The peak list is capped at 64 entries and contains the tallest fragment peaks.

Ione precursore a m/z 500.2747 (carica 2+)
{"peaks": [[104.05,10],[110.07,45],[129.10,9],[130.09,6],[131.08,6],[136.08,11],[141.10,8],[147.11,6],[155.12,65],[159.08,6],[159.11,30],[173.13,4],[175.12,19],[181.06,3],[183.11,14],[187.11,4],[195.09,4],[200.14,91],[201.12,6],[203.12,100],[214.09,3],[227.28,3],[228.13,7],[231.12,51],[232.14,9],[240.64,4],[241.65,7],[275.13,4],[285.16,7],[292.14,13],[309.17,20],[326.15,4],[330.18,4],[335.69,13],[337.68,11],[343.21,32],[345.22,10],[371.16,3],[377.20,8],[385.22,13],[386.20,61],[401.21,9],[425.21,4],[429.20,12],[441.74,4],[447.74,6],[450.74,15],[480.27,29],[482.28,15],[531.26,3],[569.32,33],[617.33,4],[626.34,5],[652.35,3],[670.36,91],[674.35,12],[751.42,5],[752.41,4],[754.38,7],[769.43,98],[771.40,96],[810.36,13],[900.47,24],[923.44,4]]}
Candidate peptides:
1) VMVTSHLGR: 0.99
PTMs: none
Precursor error: +1.7 ppm
Intensity explained: 50%
Backbone bonds with an ion: 8 of 8
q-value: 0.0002
Ions assigned:
- 203.12: a2
- 769.43: y7
- 670.36: y6
- 231.12: b2
- 110.07: imm. H
- 569.32: y5
- 900.47: y8
- 175.12: y1
- 482.28: y4
- 450.74: y8^2
- 183.11: internal VT-18
- 335.69: y6^2
- 385.22: y7^2
- 345.22: y3
- 104.05: imm. M
- 232.14: y2
- 285.16: y5^2
- 241.65: y4^2
- 201.12: internal VT
- 751.42: y7-18
- 441.74: y8-18^2
- 330.18: b3
- 173.13: internal VT-28
- 752.41: y7-17
- 326.15: internal TSH
- 425.21: internal VTSH
- 652.35: y6-18

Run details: Peptides were produced with trypsin as the protease. Ions fragmented via HCD.